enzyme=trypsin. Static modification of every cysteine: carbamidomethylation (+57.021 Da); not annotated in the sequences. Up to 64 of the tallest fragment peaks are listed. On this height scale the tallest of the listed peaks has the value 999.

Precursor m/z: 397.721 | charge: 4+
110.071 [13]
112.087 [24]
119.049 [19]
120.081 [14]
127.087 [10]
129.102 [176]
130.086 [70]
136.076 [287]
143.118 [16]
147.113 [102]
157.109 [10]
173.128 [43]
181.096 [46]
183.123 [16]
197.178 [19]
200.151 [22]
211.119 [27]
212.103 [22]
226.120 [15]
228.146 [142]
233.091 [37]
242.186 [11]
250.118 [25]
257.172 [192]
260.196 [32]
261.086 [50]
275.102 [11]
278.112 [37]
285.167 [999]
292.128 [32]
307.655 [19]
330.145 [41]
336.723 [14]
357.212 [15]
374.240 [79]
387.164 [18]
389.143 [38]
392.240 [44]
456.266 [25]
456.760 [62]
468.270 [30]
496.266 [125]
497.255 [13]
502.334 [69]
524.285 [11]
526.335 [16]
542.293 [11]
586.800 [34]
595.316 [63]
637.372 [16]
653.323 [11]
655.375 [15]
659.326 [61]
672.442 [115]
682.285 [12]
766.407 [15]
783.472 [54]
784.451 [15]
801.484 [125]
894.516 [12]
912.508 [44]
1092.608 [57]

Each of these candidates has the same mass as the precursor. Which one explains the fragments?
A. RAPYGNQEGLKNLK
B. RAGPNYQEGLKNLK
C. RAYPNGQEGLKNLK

Chosen: B (RAGPNYQEGLKNLK).

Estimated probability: 0.99
What each peak is: 285.167 b3, 136.076 Y immonium, 257.172 a3, 129.102 y1-H2O, 228.146 b2, 801.484 y7, 496.266 b5, 672.442 y6, 147.113 y1, 374.240 y3, 130.086 y1-NH3, 502.334 y4, 595.316 y10-NH3++, 456.760 y8-NH3++, 659.326 b6, 1092.608 y9, 783.472 y7-H2O, 392.240 y7-H2O++, 912.508 y8-NH3, 278.112 internal-NY, 260.196 y2, 292.128 internal-YQ, 468.270 a5, 211.119 b2-NH3, 250.118 internal-NY-CO, 456.266 y8-H2O++, 112.087 R-NH3 immonium, 212.103 internal-PN, 200.151 a2, 226.120 internal-AGP, 357.212 y3-NH3, 784.451 y7-NH3, 336.723 y6++, 242.186 y2-H2O